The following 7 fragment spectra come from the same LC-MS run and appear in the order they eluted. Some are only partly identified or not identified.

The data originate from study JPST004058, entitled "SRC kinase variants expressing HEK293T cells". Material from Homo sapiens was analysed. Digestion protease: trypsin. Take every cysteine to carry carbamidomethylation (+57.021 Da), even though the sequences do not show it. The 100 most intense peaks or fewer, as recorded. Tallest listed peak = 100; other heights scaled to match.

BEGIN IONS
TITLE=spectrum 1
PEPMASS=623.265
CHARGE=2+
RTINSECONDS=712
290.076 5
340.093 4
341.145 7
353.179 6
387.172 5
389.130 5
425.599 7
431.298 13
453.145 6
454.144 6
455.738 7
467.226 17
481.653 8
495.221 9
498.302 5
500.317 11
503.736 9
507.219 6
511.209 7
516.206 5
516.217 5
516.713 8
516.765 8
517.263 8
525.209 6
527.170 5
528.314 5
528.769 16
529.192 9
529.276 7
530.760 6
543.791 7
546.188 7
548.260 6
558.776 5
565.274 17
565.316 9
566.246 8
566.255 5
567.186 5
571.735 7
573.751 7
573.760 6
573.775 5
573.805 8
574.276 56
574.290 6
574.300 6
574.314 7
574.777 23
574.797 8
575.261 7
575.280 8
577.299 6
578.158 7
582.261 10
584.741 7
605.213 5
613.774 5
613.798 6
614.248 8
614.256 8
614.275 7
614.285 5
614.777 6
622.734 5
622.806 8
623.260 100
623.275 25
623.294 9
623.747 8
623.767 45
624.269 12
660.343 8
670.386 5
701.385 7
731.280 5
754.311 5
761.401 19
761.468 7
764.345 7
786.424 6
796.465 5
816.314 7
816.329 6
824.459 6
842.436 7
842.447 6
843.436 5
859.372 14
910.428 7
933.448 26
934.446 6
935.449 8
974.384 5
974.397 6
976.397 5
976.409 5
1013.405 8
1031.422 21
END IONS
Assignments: y(4) at 431.298, y(7) +TCS[Phospho] at 859.372, y(8) +D at 974.397, y(9) +G at 1031.422, y(9)^2 at 516.217, y(5)-H3PO4 at 500.317, y(6)-H3PO4 at 660.343, y(7)-H3PO4 at 761.401, y(9)-H3PO4 at 933.448, y(9)-H2O at 1013.405, y(9)-H3PO4^2 at 467.226, y(10)-H3PO4^2 at 516.765, b(8)-H3PO4 at 816.314, precursor-H3PO4^2 at 574.276, precursor-H2O^2 at 614.256, precursor^2 at 623.260, y(10)-H3PO4^2+i at 517.263, y(9)-H3PO4+i at 934.446
Suggested sequence: DVGDTCS[Phospho]VGKK - almost certain, 99%
Monoisotopic mass: 1244.5108 Da
Bonds covered: 4 of 10
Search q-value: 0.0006
Protein match: Lysine-rich nucleolar protein 1 (KNOP1, Q1ED39)
Taxon: Homo sapiens

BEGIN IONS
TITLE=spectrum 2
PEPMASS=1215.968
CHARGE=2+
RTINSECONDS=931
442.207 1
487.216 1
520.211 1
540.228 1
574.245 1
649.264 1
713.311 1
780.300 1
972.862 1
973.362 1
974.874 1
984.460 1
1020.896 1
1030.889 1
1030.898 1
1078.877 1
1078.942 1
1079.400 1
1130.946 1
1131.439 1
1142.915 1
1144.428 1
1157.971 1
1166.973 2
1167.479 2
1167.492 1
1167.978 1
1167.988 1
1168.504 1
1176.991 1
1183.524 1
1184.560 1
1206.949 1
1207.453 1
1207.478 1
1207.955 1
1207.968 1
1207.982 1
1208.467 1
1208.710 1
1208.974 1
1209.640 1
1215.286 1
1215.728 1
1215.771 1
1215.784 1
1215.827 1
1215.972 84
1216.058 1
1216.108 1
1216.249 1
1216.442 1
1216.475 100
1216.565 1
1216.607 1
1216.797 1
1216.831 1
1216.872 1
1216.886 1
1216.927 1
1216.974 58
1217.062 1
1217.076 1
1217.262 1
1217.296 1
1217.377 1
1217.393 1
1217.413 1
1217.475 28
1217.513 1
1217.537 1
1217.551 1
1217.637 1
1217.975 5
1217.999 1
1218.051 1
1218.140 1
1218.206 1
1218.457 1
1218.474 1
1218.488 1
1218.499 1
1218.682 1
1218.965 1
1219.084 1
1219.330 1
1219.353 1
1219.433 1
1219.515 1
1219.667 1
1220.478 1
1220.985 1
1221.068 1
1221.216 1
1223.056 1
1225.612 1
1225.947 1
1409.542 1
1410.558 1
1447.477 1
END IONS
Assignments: y(5) at 649.264, y(11) at 1447.477, y(16)^2 at 972.862, b(5) at 487.216, b(6) +S at 574.245, b(10) at 984.460, b(13) +DT[Phospho]E at 1409.542, b(18)^2 at 1020.896, b(20)^2 +DE at 1142.915, precursor-H3PO4^2 at 1166.973, precursor-H2O^2 at 1206.949, precursor-NH3^2 at 1207.478, precursor^2 at 1215.972, y(16)^2+i at 973.362, precursor-H3PO4^2+i at 1167.479, precursor-H3PO4^2+2i at 1167.978, precursor-H3PO4^2+2i at 1167.988, precursor-H2O^2+i at 1207.453, precursor-H2O^2+2i at 1207.955, precursor-NH3^2+i at 1207.982
Suggested sequence: NGSLDSPGKQDT[Phospho]EEDEEEDEK - highly likely, 90%
Monoisotopic mass: 2429.9231 Da
Bonds covered: 7 of 20
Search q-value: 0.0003
Protein match: Nuclear migration protein nudC (NUDC, Q9Y266)
Taxon: Homo sapiens

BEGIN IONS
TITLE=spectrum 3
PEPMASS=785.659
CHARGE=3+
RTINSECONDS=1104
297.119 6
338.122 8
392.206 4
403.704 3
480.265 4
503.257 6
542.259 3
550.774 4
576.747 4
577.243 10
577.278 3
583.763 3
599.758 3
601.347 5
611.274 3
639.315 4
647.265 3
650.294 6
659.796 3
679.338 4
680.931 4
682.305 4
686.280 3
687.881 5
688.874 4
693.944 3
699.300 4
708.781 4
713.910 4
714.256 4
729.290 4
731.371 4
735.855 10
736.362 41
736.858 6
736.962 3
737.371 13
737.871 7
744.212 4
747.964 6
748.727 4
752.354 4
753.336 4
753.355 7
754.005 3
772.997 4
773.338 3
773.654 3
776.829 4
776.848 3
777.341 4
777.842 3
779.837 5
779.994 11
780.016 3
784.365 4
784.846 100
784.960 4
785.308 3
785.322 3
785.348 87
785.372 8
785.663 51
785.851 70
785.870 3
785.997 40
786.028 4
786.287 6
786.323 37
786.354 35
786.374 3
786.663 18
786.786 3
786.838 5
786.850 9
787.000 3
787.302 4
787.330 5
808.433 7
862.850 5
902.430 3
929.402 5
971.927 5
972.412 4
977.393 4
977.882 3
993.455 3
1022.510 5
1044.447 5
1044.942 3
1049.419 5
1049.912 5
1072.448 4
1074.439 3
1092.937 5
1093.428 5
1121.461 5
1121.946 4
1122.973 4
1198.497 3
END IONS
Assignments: y(6)^2 at 392.206, y(10)^2 at 650.294, y(13)^2 +S[Phospho]EE at 862.850, y(16)^2 +SAA at 977.393, y(18)^2 +GS at 1049.419, y(19)^2 +S at 1092.937, y(20)^2 +G at 1121.461, y(20)^3 at 747.964, y(17)-H3PO4^2 at 971.927, y(20)-H3PO4^2 at 1072.448, b(7)-H2O at 542.259, precursor-NH3^3 at 779.994, precursor^3 at 785.663, precursor^3+i at 785.997, y(18)^2+i at 1049.912
Suggested sequence: LGSGSSAAS[Phospho]EEEEEEEEPPRR - highly likely, 90%
Monoisotopic mass: 2353.9547 Da
Bonds covered: 7 of 20
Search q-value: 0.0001
Protein match: Kinesin-like protein KIF7 (KIF7, Q2M1P5)
Taxon: Homo sapiens

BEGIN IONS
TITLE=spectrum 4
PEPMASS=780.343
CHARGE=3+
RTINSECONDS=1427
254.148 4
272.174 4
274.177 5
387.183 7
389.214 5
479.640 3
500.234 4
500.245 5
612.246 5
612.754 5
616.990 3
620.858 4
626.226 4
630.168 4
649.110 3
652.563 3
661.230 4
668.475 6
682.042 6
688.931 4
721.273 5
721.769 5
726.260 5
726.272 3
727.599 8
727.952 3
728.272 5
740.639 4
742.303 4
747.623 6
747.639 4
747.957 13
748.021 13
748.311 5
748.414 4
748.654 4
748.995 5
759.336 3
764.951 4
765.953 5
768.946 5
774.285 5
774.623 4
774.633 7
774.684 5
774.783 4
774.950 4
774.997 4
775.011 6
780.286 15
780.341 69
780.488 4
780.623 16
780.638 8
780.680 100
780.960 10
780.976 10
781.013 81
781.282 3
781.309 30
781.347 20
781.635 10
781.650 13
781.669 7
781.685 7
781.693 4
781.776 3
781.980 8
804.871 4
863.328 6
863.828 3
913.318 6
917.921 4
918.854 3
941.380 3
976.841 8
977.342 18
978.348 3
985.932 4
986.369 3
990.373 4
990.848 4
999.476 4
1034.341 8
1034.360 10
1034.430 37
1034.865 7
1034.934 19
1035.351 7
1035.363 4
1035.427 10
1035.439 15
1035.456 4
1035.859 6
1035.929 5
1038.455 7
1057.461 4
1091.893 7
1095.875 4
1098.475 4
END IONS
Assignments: y(2) +PR at 272.174, y(9) at 999.476, y(9)^2 at 500.245, b(18)^2 at 1034.430, precursor-NH3^3 at 774.684, precursor^3 at 780.341, b(18)^2+i at 1034.934, b(18)^2+2i at 1035.427
Suggested sequence: MPTQSEEEKLS[Phospho]PSPTTEDPR - more likely than not, 80%

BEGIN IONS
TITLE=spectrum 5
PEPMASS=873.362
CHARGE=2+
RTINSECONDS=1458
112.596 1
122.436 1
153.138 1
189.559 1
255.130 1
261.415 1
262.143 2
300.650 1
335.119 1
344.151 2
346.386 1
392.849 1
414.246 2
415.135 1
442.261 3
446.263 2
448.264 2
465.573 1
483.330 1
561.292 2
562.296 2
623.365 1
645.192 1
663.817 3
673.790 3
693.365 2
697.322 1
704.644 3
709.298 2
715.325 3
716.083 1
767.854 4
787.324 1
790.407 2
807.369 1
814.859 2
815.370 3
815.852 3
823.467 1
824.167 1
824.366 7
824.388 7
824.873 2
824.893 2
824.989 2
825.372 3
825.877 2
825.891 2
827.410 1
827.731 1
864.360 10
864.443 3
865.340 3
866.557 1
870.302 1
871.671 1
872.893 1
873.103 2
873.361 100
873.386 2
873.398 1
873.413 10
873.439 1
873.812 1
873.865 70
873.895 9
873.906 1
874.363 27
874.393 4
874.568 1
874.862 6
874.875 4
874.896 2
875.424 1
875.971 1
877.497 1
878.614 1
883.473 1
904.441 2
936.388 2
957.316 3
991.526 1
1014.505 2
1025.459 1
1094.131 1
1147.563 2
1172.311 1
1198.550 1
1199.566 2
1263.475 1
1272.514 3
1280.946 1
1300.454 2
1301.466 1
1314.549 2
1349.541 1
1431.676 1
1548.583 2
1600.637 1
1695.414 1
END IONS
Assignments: y(2) +DK at 262.143, y(4) +AL at 446.263, y(5) +D at 561.292, y(8) +DLD at 904.441, y(10) +DK at 1147.563, y(11) +S[Phospho] at 1314.549, y(14)^2 +TSQ at 815.852, b(8) at 957.316, b(11) +LDD at 1300.454, y(9)-H2O at 1014.505, y(13)-H3PO4 at 1431.676, precursor-H3PO4^2 at 824.366, precursor-H2O^2 at 864.360, precursor^2 at 873.361, precursor-H3PO4^2+i at 824.873, precursor-H3PO4^2+2i at 825.372, precursor-H3PO4^2+3i at 825.877, b(11)+i at 1301.466
Suggested sequence: DTSQS[Phospho]DKDLDDALDK - highly likely, 95%
Monoisotopic mass: 1744.7040 Da
Bonds covered: 8 of 14
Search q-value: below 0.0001
Protein match: Calpastatin (CAST, P20810)
Taxon: Homo sapiens

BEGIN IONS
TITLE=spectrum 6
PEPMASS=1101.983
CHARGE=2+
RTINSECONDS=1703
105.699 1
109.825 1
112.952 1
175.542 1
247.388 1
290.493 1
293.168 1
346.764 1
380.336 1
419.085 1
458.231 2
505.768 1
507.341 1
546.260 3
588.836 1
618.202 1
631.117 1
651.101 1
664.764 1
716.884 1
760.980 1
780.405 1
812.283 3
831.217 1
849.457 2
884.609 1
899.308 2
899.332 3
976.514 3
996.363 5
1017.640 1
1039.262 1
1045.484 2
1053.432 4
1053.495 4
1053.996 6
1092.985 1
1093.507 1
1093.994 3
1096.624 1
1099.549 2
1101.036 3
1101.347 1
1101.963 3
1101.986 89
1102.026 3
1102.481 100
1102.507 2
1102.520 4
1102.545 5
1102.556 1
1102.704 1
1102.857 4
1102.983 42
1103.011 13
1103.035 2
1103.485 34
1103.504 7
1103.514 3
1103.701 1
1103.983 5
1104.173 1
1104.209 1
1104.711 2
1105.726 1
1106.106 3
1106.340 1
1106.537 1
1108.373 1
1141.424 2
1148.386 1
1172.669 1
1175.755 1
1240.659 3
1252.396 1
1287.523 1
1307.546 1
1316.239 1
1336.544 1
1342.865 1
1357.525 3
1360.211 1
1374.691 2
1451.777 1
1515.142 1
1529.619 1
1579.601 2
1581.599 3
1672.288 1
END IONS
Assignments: y(9) at 976.514, b(7) at 812.283, b(8) +S at 899.308, b(9) +P at 996.363, b(16) at 1581.599, precursor-H2O^2 at 1092.985
Suggested sequence: S[Phospho]KSQDADSPGSSGAPENLTFK - highly likely, 85%
Monoisotopic mass: 2201.9478 Da
Bonds covered: 5 of 20
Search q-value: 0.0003
Protein match: Afadin (AFDN, P55196)
Taxon: Homo sapiens

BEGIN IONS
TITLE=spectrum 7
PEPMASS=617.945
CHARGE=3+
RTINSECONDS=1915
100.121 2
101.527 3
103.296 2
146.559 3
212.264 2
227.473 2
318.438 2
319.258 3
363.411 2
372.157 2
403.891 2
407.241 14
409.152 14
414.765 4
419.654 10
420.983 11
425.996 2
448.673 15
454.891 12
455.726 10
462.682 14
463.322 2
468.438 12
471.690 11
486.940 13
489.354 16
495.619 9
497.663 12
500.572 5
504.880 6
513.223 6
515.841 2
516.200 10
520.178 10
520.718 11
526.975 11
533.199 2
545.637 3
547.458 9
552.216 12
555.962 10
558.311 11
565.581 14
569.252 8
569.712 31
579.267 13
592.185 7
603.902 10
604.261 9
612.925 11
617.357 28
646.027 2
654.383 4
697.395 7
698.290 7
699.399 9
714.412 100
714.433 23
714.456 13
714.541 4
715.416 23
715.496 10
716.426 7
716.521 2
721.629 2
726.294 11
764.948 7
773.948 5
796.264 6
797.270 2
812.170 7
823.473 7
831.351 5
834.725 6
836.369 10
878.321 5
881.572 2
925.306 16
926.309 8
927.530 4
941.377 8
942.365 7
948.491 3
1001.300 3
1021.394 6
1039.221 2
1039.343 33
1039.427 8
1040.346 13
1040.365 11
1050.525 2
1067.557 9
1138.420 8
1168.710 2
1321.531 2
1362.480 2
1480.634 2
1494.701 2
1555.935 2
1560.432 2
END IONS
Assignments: y(6) at 714.412, y(7)^2 +V at 407.241, y(8) +N at 927.530, b(7) at 796.264, b(8) +E at 925.306, b(9) +N at 1039.343, b(9)^2 at 520.178, b(10) +V at 1138.420, b(10)^2 at 569.712, y(6)-NH3 at 697.395, b(5)-H2O at 592.185, b(6)-H3PO4 at 569.252, b(7)-H3PO4 at 698.290, b(9)-H3PO4 at 941.377, b(10)-H3PO4^2 at 520.718, b(7)+i at 797.270, b(8)+i at 926.309, b(9)+i at 1040.346
Suggested sequence: GRNDS[Phospho]GEENVPLDLTR - highly likely, 90%
Monoisotopic mass: 1850.8160 Da
Bonds covered: 4 of 15
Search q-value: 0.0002
Protein match: Rapamycin-insensitive companion of mTOR (RICTOR, Q6R327)
Taxon: Homo sapiens